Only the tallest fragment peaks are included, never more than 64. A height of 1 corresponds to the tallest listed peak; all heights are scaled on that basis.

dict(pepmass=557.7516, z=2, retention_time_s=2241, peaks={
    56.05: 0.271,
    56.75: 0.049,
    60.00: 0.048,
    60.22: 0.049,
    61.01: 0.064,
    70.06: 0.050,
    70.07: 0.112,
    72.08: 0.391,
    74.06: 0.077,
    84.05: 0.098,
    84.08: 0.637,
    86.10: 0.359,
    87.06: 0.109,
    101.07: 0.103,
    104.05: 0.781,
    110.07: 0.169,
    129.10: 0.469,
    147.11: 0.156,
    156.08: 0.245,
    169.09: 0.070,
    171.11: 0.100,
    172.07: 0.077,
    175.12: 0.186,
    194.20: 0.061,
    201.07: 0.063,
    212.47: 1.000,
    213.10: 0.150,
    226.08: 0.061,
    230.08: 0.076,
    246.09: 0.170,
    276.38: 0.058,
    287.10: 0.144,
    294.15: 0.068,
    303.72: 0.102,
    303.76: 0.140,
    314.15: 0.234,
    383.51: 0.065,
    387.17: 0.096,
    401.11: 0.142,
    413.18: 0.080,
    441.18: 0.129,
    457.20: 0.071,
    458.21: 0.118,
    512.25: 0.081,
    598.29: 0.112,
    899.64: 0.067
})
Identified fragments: 72.08: Imm-V; 74.06: Imm-T; 87.06: Imm-N; 104.05: Imm-M; 110.07: Imm-H; 156.08: y1; 213.10: y2; 246.09: b2; 287.10: int(NDG); 314.15: y3; 401.11: b4-NH3; 598.29: y6
Plausible peptides:
- MNDGVANVTGH - 99%
Modifications: none | Molecular formula: C44H71N15O17S | Error: +1.2 ppm | Explained intensity: 34% | Cleavages seen: 5 of 10 | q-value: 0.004 | Protein match: ATPase component (PstB) (FTRO_0013610, A0A3F3GZ30) | Position in protein: 84-94 | Stretches of unproven order: M1-N2, D3-V5, A6-V8

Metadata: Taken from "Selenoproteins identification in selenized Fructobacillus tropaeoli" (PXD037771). Species sampled: Fructobacillus tropaeoli. Sample details: strain: CRL 2034; material: cell-free extract; medium: MRSf; time: 24 h growth; extract: size-exclusion chromatography selenium peak fraction, trypsin digest. The sample was digested using trypsin. These are HCD spectra acquired on Q Exactive HF.